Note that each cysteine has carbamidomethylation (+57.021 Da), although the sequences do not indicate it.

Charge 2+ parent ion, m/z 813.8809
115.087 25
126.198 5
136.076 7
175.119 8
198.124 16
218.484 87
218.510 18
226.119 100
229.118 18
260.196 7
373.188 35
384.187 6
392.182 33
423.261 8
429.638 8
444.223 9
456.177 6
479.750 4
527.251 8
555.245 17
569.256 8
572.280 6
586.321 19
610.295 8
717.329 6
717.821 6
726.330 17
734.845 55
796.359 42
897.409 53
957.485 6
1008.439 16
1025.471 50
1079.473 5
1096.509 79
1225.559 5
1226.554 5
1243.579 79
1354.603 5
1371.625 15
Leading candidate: ASPQFAQTGENGTYR
Match probability: 0.99
Chemical formula: C69H103N21O25 | Mass error: +2.4 ppm | Bonds covered: 9 of 14 | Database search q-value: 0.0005 | Residues the ladder does not order: A1-S2, G9-E10, N11-Y14
Fragment assignments:
136.076	imm Y
175.119	y1
198.124	PQ-CO internal
226.119	PQ internal
373.188	PQF internal
384.187	b4
444.223	PQFA internal
572.280	PQFAQ internal
610.295	y5
726.330	y13-NH3 2+
734.845	y13 2+
796.359	y7
897.409	y8
1008.439	y9-NH3
1025.471	y9
1079.473	y10-NH3
1096.509	y10
1225.559	y11-H2O
1226.554	y11-NH3
1243.579	y11
1354.603	y12-NH3
1371.625	y12

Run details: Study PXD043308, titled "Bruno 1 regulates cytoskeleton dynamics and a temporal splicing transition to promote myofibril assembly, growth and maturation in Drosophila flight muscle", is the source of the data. The origin of the sample is Drosophila melanogaster. Sample details: material: flight muscle. For digestion, trypsin was used. Measured on Q Exactive HF (HCD).